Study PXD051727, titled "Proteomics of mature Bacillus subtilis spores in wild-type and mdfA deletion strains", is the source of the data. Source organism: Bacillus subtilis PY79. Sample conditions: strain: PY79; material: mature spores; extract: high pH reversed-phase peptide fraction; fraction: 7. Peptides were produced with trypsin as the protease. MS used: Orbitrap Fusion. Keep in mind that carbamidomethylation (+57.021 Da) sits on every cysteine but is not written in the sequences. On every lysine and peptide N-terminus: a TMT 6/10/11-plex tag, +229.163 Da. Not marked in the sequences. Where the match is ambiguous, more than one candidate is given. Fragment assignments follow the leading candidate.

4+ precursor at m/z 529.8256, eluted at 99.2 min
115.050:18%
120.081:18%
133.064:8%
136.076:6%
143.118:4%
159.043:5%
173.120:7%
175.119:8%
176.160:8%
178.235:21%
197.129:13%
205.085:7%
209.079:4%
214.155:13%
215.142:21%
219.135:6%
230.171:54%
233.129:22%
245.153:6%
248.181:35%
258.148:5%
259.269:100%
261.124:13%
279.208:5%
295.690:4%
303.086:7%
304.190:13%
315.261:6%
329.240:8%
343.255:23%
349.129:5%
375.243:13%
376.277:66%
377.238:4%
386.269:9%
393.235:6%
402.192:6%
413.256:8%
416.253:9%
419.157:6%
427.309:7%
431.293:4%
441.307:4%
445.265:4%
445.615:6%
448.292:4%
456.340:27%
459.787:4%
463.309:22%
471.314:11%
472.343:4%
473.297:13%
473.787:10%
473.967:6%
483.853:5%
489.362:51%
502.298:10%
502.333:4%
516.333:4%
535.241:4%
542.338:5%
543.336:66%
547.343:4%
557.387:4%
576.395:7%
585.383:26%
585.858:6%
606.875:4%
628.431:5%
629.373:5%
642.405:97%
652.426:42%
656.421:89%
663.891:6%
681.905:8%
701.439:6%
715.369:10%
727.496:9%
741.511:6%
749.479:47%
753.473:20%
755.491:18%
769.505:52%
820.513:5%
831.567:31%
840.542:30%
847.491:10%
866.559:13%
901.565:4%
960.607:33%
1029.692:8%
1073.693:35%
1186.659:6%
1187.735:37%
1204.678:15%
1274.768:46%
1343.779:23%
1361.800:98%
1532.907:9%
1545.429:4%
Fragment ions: 175.119 (y1), 831.567 (y5), 960.607 (y6), 1073.693 (y7), 1187.735 (y8), 1274.768 (y9), 1361.800 (y10), 343.255 (b1), 456.340 (b2), 585.383 (b3), 642.405 (b4), 755.491 (b5), 628.431 (y3-NH3), 585.858 (y8-NH3²⁺), 629.373 (y9-NH3²⁺), 1343.779 (y10-H2O), 315.261 (a1), 557.387 (a3), 727.496 (a5), 258.148 (internal GIS), 230.171 (cleaved tag)
Peptide: LLEGISSNLESVLKR
Match probability: 0.99
Mods: only the fixed ones
Monoisotopic mass: 2115.2669 Da
Organism: Bacillus subtilis
Stretches of unproven order: S11-K14
Another precursor seems to contribute: VVDLLAPYIK, charge 3, m/z 530.34; its peaks: 376.277 (y1), 489.362 (y2), 543.336 (b3), 652.426 (y3), 656.421 (b4), 749.479 (y4), 769.505 (b5), 820.513 (y5), 840.542 (b6)